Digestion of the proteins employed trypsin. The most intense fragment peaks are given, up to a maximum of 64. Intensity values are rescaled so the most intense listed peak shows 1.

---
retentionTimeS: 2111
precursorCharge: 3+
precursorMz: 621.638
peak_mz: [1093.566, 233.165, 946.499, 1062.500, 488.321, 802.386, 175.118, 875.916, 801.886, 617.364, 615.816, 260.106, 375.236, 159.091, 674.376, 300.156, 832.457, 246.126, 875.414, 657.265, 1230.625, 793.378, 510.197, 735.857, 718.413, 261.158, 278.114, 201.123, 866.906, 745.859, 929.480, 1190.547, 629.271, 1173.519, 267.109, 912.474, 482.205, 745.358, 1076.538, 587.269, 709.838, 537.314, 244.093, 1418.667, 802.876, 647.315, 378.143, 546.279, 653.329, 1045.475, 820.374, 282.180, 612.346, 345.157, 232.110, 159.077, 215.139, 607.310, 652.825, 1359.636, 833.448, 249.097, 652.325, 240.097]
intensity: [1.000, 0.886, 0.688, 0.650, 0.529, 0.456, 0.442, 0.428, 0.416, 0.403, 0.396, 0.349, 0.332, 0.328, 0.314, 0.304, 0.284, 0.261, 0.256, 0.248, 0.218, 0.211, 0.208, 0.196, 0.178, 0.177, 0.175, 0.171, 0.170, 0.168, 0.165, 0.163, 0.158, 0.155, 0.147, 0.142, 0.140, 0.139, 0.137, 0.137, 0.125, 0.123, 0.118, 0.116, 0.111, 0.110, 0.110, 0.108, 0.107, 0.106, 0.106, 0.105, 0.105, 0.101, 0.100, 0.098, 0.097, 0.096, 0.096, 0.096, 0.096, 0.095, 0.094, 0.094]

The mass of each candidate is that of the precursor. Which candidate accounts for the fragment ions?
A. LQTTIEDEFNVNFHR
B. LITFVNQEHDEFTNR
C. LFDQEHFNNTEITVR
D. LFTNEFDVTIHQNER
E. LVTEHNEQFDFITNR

Answer C: LFDQEHFNNTEITVR. Number of matched b and y ions: 3 for A, 2 for B, 13 for C, 4 for D and 3 for E.

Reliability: firm, 99%
Matched peaks:
- 175.118: y1
- 201.123: int. TV
- 215.139: int. IT
- 233.165: a2
- 244.093: int. DQ
- 249.097: int. EH-H2O
- 261.158: b2
- 267.109: int. EH
- 375.236: y3
- 488.321: y4
- 510.197: int. DQEH
- 615.816: y10^2+
- 617.364: y5
- 718.413: y6
- 735.857: y12-NH3^2+
- 801.886: y13^2+
- 802.386: y13^2+ iso1
- 832.457: y7
- 866.906: y14-NH3^2+
- 875.414: y14^2+
- 875.916: y14^2+ iso1
- 929.480: y8-NH3
- 946.499: y8
- 1076.538: y9-NH3
- 1093.566: y9
- 1230.625: y10